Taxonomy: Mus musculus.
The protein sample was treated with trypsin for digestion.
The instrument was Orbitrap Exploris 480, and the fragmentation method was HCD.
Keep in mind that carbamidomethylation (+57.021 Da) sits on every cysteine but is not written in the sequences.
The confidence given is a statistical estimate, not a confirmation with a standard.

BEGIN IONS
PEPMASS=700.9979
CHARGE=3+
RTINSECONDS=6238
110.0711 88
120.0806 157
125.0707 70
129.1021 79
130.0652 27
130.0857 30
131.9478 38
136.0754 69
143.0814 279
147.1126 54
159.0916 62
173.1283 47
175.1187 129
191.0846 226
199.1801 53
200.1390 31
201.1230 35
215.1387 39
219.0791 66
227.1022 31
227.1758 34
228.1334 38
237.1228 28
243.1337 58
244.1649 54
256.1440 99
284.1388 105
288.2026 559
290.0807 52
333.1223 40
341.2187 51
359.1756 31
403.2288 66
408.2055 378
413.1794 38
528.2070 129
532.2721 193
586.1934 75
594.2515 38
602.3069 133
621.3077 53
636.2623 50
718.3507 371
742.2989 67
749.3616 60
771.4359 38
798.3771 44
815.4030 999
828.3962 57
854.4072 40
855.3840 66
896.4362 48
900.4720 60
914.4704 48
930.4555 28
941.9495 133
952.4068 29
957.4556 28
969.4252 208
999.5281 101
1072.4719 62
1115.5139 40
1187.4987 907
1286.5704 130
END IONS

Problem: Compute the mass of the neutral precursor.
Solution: Applying (m/z − 1.00728) × 3 yields 2099.972 Da.

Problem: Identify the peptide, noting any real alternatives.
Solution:
* SMNLRPEEDDVPWEDLR 90%

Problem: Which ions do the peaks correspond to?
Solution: Imm-W at 159.0916 | y1 at 175.1187 | a2 at 191.0846 | NL-CO internal at 200.1390 | b2 at 219.0791 | PE internal at 227.1022 | NL internal at 228.1334 | PW-CO internal at 256.1440 | PW internal at 284.1388 | y2 at 288.2026 | b3 at 333.1223 | MNL internal at 359.1756 | y3 at 403.2288 | y6++ at 408.2055 | PWE internal at 413.1794 | PWED internal at 528.2070 | y4 at 532.2721 | b10++ at 594.2515 | b5 at 602.3069 | y5 at 718.3507 | y6-NH3 at 798.3771 | y6 at 815.4030 | b7 at 828.3962 | y7 at 914.4704 | y15++ at 941.9495 | b9 at 1072.4719 | b10 at 1187.4987 | b11 at 1286.5704